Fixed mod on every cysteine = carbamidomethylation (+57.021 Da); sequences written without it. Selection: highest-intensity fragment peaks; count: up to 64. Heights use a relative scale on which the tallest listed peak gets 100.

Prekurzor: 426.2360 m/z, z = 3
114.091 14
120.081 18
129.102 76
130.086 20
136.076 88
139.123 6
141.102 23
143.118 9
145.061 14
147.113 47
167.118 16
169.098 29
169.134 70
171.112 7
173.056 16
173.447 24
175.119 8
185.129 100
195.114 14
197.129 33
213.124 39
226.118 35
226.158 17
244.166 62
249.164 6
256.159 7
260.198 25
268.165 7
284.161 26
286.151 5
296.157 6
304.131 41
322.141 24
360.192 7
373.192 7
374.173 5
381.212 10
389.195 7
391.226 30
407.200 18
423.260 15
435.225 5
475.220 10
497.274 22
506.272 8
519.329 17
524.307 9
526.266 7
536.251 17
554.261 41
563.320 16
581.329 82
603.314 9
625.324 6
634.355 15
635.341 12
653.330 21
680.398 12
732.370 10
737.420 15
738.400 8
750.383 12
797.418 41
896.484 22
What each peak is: 147.113 = y(1) +K | 244.166 = y(2) +P | 519.329 = y(4) +KF | 634.355 = y(5) +D | 797.418 = y(6) +Y | 896.484 = y(7) +V | 497.274 = y(8)++ +P | 213.124 = b(2) +[Acetyl]-AV | 284.161 = b(3) +A | 381.212 = b(4) +P | 129.102 = y(1)-H2O | 130.086 = y(1)-NH3 | 195.114 = b(2)-H2O | 625.324 = b(6)-H2O | 435.225 = b(8)-NH3++ | 185.129 = a(2) | 141.102 = int. AP-CO | 143.118 = int. VA-CO | 169.098 = int. AP | 169.134 = int. PV-CO | 171.112 = int. VA | 197.129 = int. PV | 268.165 = int. VAP | 360.192 = int. PVY | 475.220 = int. PVYD | 554.261 = int. YDKF | 603.314 = int. PVYDK | 750.383 = int. PVYDKF | 120.081 = imm. F | 136.076 = imm. Y
Best match: [Acetyl]-AVAPVYDKFPK - 85%
Error: -0.1 ppm; Share of listed intensity explained: 61%; Backbone bonds with an ion: 8 of 10; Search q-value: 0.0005; Protein's organism: Fusobacterium nucleatum; Observed mass: 1275.686 Da

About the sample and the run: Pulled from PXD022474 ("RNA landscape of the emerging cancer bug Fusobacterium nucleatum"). Species of origin: Fusobacterium nucleatum subsp. nucleatum ATCC 23726. Experimental condition: strain: ATCC 23726. The peptides result from digestion with trypsin. MS2 spectra: HCD, acquired on Orbitrap Fusion.